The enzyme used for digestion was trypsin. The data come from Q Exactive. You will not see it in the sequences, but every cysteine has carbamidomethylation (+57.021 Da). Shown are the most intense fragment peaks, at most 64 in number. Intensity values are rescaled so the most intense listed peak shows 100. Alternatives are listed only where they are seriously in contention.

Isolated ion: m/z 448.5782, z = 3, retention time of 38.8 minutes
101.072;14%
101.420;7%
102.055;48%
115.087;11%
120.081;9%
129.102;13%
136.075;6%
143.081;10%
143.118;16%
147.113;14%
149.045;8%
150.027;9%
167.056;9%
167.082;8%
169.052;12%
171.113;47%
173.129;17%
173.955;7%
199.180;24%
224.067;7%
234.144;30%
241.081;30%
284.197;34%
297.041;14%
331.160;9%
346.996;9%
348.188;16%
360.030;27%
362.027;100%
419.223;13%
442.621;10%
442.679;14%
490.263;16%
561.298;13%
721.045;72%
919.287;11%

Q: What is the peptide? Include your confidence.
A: VALLQEEAAANSK (confidence 0.99)

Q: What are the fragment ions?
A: 101.072 -> Q immonium; 102.055 -> E immonium; 129.102 -> y1-H2O; 143.118 -> a2; 147.113 -> y1; 171.113 -> b2; 234.144 -> y2; 284.197 -> b3; 331.160 -> y3-NH3; 348.188 -> y3; 419.223 -> y4; 490.263 -> y5; 561.298 -> y6